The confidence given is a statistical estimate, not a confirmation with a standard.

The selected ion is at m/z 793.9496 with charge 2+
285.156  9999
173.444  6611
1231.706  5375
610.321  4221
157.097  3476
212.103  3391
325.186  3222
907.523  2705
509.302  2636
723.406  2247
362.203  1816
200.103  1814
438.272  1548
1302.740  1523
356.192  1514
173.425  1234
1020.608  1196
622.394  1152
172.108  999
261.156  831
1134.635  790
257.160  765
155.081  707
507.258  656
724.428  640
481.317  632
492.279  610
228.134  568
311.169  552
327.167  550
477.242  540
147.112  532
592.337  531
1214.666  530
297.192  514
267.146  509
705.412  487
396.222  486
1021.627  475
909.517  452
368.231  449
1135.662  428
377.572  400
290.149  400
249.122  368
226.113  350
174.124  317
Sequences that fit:
  GVQAPNILAITFTNK, probability 0.99
Modified residues: none
Monoisotopic mass: 1585.8828 Da
Precursor mass error: +1.2 ppm
Cleavages seen: 10 of 14
Protein match: ATP-dependent DNA helicase PcrA (pcrA, Q18D66)
Protein positions: 47-61
Species: Clostridioides difficile
Measured neutral mass: 1585.885 Da
Stretches of unproven order: G1-V2, P5-N6, L8-A9, T11-F12
Assignments: 147.112 y(1), 157.097 b(2), 172.108 int QA-CO, 200.103 int QA, 212.103 int PN, 228.134 int VQ, 249.122 int TF, 257.160 a(3), 261.156 y(2), 267.146 b(3)-H2O, 285.156 b(3), 325.186 int PNI, 356.192 b(4), 362.203 y(3), 396.222 int VQAP, 438.272 int PNIL, 610.321 y(5), 622.394 int PNILAI, 723.406 y(6), 907.523 y(8), 1020.608 y(9), 1231.706 y(11), 1302.740 y(12)

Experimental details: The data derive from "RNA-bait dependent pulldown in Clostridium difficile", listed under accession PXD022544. Taxon: Clostridioides difficile 630. The sample: strain: 630; material: cell lysate; extract: RNA-bait pull-down eluate (streptavidin beads). Proteins were cut into peptides with trypsin. These are HCD spectra acquired on Orbitrap Fusion.